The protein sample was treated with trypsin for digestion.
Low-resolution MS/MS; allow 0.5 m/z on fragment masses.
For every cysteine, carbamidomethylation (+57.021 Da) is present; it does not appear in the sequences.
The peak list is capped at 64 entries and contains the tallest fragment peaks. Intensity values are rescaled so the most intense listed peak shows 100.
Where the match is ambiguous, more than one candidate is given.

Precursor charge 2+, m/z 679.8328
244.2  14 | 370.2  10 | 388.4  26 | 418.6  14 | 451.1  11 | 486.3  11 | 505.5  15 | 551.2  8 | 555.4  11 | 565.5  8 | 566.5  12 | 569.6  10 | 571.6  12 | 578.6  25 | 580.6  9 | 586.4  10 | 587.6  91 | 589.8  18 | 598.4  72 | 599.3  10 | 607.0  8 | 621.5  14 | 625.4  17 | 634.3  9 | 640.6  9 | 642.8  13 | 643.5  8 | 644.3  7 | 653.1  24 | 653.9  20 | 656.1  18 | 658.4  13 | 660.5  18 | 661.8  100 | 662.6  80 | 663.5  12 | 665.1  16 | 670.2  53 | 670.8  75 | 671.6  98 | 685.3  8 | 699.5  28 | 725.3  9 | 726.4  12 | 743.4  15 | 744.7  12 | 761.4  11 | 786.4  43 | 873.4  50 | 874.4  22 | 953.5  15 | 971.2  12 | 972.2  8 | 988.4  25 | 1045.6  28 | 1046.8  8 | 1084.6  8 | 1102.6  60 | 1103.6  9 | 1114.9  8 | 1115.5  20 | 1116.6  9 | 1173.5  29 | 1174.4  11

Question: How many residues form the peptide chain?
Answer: Residue count: 15.

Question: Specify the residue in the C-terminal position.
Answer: Lysine, symbol K.

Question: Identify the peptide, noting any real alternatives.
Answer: GQAGGDSSTPIGSPK, probability 99%

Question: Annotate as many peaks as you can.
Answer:
244.2 → y2+
370.2 → y4-H2O+
388.4 → y4+
486.3 → b6+
555.4 → b7-H2O+
587.6 → y13++
598.4 → y6+
599.3 → y6+ 13C
660.5 → b8+
670.8 → parent-H2O++
699.5 → y7+
743.4 → b9-H2O+
761.4 → b9+
786.4 → y8+
873.4 → y9+
874.4 → y9+ 13C
953.5 → b11-H2O+
988.4 → y10+
1045.6 → y11+
1084.6 → y12-H2O+
1102.6 → y12+
1103.6 → y12+ 13C
1115.5 → b13+
1116.6 → b13+ 13C
1173.5 → y13+
1174.4 → y13+ 13C

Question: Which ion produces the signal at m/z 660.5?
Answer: m/z 660.5 corresponds to b8+, i.e. the first 8 residues (GQAGGDSS), charge 1+.